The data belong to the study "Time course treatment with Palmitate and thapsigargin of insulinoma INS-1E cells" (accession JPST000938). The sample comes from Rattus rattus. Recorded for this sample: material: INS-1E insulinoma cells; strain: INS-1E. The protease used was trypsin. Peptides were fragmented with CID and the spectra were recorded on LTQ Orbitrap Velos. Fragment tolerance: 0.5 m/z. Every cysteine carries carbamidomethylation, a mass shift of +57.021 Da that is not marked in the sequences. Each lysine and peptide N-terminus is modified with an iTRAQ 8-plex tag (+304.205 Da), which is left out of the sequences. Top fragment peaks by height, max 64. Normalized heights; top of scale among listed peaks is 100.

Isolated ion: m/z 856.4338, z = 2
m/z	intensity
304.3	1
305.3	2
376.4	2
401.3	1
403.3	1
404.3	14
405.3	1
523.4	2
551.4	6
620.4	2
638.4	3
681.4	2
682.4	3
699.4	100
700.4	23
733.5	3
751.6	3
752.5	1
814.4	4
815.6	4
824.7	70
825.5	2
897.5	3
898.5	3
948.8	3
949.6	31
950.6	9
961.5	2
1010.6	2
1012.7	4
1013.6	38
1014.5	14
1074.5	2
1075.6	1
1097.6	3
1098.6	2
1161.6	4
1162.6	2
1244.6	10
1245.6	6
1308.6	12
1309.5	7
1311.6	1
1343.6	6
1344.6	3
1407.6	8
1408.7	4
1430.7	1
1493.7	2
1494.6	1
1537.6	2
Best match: VFSLM(+15.99)DPNSPER
Match probability: 99%
Competing matches: none close
Modified residues: oxidation on M5 | Formula: C67[13C]7H118N19[15N]O24S | Monoisotopic mass: 1710.8554 Da | Protein match: Sad1 and UNC84 domain containing 1 (Get4, A0A8I6A965) | Position in protein: 114-125 | Observed mass: 1710.853 Da
Fragment ions:
ion	m/z
y2	304.3
a1	376.4
y3	401.3
b1	404.3
b1 iso1	405.3
a2	523.4
b2	551.4
b3-H2O	620.4
b3	638.4
y6-H2O	681.4
y6-NH3	682.4
y6	699.4
y6 iso1	700.4
b4-H2O	733.5
b4	751.6
b4 iso1	752.5
y7	814.4
b5	898.5
y8	961.5
b6	1013.6
b6 iso1	1014.5
y10	1161.6
y10 iso1	1162.6
y11	1308.6
y11 iso1	1309.5
b9	1311.6
b10	1408.7